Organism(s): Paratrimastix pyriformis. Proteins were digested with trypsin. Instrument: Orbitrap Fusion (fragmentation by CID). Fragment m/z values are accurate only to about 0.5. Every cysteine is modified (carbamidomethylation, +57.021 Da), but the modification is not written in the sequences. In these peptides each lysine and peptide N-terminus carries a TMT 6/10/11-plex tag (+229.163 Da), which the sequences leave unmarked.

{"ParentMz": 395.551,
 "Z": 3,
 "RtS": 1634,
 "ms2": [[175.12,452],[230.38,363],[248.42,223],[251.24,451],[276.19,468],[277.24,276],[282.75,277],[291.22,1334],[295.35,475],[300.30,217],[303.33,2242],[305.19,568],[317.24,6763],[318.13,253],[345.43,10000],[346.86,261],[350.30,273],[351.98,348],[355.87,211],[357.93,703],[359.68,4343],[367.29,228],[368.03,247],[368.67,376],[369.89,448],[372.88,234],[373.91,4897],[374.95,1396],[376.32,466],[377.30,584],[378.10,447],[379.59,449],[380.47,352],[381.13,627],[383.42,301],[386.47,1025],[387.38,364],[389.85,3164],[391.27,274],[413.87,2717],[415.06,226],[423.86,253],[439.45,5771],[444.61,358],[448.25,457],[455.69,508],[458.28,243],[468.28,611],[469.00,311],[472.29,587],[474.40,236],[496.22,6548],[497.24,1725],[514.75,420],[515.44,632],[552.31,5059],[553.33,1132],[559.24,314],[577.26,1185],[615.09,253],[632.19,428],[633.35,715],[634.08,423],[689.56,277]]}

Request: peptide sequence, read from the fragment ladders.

The neutral mass is 1183.631 Da for the 3+ precursor at m/z 395.551.

y series, reading in from the C-terminus, initial value water plus a proton (19.018):
y1 175.12: +156.10 = R
y2 276.19: +101.07 = T
y3 439.45: +163.26 = Y
y4 552.31: +112.86 = L/I
Spacing between the final y ion and MH+: 632.33 = a gap that this step does not resolve

Here is the b series, read from the N-terminus and starting from a proton (1.007):
b2 496.22: +495.21 = perhaps E + H, after taking off the terminal +229.16 (order unknown)
b3 633.35: +137.13 = H

So far the sequence reads (495.21 Da)HLYTR, with masses in place of the unread parts. Read L as L or I.

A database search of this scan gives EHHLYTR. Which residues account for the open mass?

The gap of 495.21 is (+229.16)-EH, calculated 495.264.
Peptide mass: 1183.630 Da (calculated).

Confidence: very high, 99%
Fragment assignments: 175.12 y1; 276.19 y2; 317.24 b3 2+; 345.43 y5 2+; 373.91 b4 2+; 389.85 precursor-H2O 3+; 413.87 y6 2+; 439.45 y3; 496.22 b2; 497.24 b2 13C; 552.31 y4; 553.33 y4 13C; 633.35 b3